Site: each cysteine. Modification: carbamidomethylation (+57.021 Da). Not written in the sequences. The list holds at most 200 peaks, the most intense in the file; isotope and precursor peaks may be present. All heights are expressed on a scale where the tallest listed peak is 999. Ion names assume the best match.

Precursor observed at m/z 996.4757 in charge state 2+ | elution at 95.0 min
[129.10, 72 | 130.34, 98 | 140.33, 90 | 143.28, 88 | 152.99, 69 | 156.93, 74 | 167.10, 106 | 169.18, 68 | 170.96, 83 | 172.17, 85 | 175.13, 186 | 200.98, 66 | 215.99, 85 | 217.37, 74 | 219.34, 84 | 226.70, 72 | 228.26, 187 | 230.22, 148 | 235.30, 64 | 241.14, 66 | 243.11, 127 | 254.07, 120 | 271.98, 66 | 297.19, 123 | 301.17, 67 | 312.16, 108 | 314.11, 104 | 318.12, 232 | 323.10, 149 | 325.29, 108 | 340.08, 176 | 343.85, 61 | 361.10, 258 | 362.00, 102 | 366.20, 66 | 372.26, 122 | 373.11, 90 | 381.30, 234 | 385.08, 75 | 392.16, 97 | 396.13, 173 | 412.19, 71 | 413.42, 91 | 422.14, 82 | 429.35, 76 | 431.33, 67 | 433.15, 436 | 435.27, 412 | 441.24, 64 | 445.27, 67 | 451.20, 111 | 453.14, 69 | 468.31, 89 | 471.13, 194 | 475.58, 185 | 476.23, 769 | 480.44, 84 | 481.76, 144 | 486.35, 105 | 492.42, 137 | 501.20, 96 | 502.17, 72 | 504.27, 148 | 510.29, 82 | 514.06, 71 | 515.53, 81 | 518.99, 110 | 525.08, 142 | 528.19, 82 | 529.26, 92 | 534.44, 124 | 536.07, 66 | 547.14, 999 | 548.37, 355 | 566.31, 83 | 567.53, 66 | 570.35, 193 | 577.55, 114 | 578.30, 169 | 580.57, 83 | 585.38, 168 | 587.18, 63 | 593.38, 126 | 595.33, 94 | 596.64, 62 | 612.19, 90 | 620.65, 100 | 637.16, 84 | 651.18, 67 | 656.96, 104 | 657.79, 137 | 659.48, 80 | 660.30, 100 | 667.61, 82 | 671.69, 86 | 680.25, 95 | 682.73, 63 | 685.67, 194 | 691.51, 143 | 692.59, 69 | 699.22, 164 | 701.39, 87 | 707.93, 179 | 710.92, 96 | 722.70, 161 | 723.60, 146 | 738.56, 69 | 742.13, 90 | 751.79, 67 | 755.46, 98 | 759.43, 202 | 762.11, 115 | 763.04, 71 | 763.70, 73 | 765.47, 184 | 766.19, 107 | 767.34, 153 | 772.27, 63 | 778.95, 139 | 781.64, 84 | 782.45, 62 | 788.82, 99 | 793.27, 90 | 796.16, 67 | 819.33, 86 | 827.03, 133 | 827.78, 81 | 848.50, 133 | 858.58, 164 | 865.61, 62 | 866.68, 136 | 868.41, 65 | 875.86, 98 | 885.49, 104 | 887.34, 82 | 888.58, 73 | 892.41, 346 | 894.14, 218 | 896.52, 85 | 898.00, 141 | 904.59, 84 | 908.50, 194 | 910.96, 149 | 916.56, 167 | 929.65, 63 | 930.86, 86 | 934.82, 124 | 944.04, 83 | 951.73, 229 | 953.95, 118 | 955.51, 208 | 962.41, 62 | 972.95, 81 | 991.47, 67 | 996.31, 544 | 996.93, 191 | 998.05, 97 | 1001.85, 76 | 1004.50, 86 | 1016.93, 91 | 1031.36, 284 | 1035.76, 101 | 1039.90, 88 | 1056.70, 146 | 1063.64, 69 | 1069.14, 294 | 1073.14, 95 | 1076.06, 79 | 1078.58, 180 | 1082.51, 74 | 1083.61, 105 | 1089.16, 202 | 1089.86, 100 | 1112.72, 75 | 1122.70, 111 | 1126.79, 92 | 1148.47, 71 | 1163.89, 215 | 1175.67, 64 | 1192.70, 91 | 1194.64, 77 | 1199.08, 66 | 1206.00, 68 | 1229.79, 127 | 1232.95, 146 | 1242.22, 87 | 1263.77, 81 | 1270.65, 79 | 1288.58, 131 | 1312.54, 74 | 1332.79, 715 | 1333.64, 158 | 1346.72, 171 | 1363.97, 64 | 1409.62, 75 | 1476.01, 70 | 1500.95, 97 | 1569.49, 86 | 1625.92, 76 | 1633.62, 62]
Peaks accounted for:
175.13 → y(1)
435.27 → y(3)
892.41 → y(7)
1122.70 → y(9)
1332.79 → y(11)
230.22 → b(2)
361.10 → b(3)
476.23 → b(4)
547.14 → b(5)
660.30 → b(6)
529.26 → b(5)-H2O
1082.51 → b(10)-H2O
1312.54 → b(12)-H2O
1333.64 → y(11) iso1
Interpretation: [Carbamyl]-ADMDALPITEETNLPYR - 0.90
Theoretical neutral mass: 1990.9306 Da
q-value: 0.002
Precursor neutral mass: 1990.937 Da
Stretches of unproven order: A1-D2, P7-I8, T9-E10, E11-L14, P15-Y16

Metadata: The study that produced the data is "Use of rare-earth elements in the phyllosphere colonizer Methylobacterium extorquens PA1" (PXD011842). Biological source: Methylorubrum extorquens PA1. Conditions of this sample: strain: PA1; material: bacterial cells. The proteins underwent trypsin digestion. Precursors were fragmented using HCD; instrument: Orbitrap Fusion. Fragments were measured at unit resolution, so match them within 0.5 m/z.